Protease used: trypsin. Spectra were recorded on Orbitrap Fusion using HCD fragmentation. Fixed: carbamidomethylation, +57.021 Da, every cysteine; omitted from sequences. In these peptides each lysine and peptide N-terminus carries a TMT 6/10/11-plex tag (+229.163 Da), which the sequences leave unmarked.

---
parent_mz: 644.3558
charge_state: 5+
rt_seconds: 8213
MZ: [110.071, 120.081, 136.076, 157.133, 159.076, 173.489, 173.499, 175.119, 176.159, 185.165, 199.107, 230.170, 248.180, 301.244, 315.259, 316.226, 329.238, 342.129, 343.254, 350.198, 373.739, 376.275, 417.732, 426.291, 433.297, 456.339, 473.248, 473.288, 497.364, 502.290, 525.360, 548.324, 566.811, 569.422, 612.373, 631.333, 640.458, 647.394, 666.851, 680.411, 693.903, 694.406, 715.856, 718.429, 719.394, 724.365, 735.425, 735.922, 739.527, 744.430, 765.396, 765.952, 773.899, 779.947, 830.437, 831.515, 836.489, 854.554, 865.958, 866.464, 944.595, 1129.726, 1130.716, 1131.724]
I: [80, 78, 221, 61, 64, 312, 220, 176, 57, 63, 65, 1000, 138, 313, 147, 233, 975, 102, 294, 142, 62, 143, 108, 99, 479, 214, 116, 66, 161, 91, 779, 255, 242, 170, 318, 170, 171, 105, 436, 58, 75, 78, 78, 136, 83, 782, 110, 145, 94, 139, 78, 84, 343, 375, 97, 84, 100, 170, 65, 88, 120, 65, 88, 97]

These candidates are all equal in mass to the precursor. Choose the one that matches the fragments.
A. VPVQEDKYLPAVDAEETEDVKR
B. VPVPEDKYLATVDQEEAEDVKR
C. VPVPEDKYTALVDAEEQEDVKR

Answer: C (VPVPEDKYTALVDAEEQEDVKR). Ion matches (b and y): 7 for A, 12 for B and 19 for C.

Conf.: firm, 99%
Explained peaks:
| m/z | ion |
|---|---|
| 230.170 | cleaved tag |
| 329.238 | b1 |
| 724.365 | y10++ |
| 525.360 | b3 |
| 666.851 | y9++ |
| 779.947 | b10++ |
| 773.899 | y11++ |
| 612.373 | b7++ |
| 301.244 | a1 |
| 566.811 | y7++ |
| 316.226 | y3++ |
| 136.076 | immonium Y |
| 175.119 | y1 |
| 631.333 | y8++ |
| 497.364 | a3 |
| 735.922 | b9-NH3++ |
| 744.430 | b9++ |
| 735.425 | b9-H2O++ |
| 342.129 | internal PED |
| 836.489 | b11++ |
| 426.291 | b2 |
| 830.437 | y12++ |
| 502.290 | y6++ |
| 866.464 | y13++ iso1 |
| 694.406 | b8++ iso1 |
| 765.396 | internal EDKY |
| 715.856 | y10-NH3++ |
| 693.903 | b8++ |
| 473.288 | internal DK |
| 865.958 | y13++ |
| 373.739 | y4++ |